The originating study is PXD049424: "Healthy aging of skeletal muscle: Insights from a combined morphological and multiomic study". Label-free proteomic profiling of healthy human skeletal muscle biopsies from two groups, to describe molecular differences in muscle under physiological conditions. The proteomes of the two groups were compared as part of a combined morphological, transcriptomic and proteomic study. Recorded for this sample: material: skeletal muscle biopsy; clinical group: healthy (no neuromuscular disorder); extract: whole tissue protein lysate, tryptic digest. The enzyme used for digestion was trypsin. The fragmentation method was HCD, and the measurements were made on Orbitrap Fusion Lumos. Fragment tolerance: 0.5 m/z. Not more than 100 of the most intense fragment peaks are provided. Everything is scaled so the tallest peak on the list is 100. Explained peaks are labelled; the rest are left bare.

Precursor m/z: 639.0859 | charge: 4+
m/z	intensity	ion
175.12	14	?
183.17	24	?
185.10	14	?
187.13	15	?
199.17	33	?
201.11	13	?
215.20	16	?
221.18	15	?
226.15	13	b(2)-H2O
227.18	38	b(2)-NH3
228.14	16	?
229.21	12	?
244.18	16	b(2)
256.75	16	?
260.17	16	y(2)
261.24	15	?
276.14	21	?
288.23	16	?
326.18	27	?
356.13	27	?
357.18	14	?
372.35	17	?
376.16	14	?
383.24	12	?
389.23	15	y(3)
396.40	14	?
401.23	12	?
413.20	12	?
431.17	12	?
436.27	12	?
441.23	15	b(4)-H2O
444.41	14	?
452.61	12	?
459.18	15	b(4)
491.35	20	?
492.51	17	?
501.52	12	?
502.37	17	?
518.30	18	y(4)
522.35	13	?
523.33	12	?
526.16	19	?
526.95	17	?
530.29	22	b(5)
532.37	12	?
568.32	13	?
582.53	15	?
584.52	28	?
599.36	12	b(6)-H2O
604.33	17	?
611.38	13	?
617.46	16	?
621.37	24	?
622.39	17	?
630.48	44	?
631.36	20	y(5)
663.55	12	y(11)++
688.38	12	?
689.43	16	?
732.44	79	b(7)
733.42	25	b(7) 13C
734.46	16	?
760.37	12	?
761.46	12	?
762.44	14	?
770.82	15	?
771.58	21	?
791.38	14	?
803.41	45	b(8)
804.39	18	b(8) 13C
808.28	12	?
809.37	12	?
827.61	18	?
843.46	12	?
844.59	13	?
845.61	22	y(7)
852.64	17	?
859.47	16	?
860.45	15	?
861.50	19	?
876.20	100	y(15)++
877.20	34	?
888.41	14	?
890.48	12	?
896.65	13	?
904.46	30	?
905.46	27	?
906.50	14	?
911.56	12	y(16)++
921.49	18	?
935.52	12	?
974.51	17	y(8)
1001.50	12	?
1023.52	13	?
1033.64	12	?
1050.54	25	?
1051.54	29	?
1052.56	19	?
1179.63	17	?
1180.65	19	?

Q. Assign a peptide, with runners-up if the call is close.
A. RSQSASDAPLSQHTLETLLEEIK [firm]

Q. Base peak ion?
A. The ion observed at m/z 876.20 is y(15)++. It represents the last 15 residues (PLSQHTLETLLEEIK), charge 2+.

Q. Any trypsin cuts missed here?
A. Total missed: 1 (after R1).